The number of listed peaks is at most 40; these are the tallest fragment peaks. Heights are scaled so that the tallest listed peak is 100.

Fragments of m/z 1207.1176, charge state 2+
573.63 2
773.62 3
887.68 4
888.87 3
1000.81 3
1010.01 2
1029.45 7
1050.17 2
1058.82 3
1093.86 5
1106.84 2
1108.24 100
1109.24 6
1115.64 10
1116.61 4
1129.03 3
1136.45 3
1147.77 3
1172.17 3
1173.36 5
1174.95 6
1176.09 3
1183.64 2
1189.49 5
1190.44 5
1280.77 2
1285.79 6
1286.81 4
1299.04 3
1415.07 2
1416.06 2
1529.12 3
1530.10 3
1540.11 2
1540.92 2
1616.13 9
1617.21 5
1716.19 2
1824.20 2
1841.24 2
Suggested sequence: AILSEGGAVSNEGIDLNSLNVGQR - 0.90
PTMs: none
Backbone bonds with an ion: 10 of 23
Observed mass: 2412.221 Da
Order taken from the database: A1-L3, S4-V9, G13-I14, S18-L19, N20-R24
Explained peaks:
- 573.63: y5
- 773.62: y7
- 887.68: y8
- 888.87: y8 iso1
- 1000.81: y9
- 1058.82: y21++
- 1129.03: b12
- 1280.77: b14-H2O
- 1285.79: y12
- 1286.81: y12 iso1
- 1299.04: b14
- 1415.07: y13
- 1416.06: y13 iso1
- 1529.12: y14
- 1530.10: y14 iso1
- 1616.13: y15
- 1617.21: y15 iso1
- 1824.20: b19-NH3
- 1841.24: b19

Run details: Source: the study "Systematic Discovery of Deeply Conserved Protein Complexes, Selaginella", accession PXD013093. In terms of species, the sample is from Selaginella moellendorffii. Experimental condition: run type: fraction series; material: green tissue; extract: native protein extract, size exclusion chromatography; fraction: SEC fraction 05. Digestion: trypsin. Acquisition was done on Orbitrap Fusion Lumos. The fragment scans are low resolution (about ±0.5 m/z).